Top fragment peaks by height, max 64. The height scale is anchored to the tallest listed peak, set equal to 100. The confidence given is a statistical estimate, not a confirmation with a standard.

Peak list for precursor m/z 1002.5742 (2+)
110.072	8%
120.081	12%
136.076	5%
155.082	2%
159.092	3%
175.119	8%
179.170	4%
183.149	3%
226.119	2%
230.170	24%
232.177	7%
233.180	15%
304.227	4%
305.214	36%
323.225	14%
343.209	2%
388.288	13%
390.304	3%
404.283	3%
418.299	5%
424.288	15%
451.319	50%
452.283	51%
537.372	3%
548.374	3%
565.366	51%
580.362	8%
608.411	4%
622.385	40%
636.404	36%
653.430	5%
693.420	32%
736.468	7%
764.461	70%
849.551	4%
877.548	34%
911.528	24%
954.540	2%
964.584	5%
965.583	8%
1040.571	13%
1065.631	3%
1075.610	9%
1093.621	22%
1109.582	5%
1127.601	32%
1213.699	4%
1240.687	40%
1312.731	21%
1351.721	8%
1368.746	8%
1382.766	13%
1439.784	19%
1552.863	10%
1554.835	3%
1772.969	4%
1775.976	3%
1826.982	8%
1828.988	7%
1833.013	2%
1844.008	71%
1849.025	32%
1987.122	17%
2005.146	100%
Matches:
  [TMTpro]-FLAQLSEFAAGNK[TMTpro] [confident]
Error: +0.1 ppm
Bonds covered: 12 of 12
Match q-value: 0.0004
Observed mass: 2003.134 Da
Fragment assignments: 120.081 (immonium F) | 305.214 (whole tag) | 424.288 (a1) | 451.319 (y1) | 452.283 (b1) | 537.372 (a2) | 565.366 (b2) | 608.411 (a3) | 622.385 (y3) | 636.404 (b3) | 693.420 (y4) | 736.468 (a4) | 764.461 (b4) | 849.551 (a5) | 877.548 (b5) | 911.528 (y6) | 964.584 (b6) | 1040.571 (y7) | 1065.631 (a7) | 1075.610 (b7-H2O) | 1093.621 (b7) | 1109.582 (y8-H2O) | 1127.601 (y8) | 1240.687 (b8) | 1351.721 (y10-NH3) | 1368.746 (y10) | 1382.766 (b10) | 1439.784 (b11) | 1552.863 (y12)

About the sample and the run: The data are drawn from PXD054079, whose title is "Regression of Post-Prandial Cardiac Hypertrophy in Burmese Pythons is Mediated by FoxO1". Sample source (organism): Python bivittatus. Proteins were proteolysed with trypsin. The experiment used Q Exactive HF-X as its mass spectrometer. Fragment peaks have been charge-reduced to 1+ wherever their charge could be determined.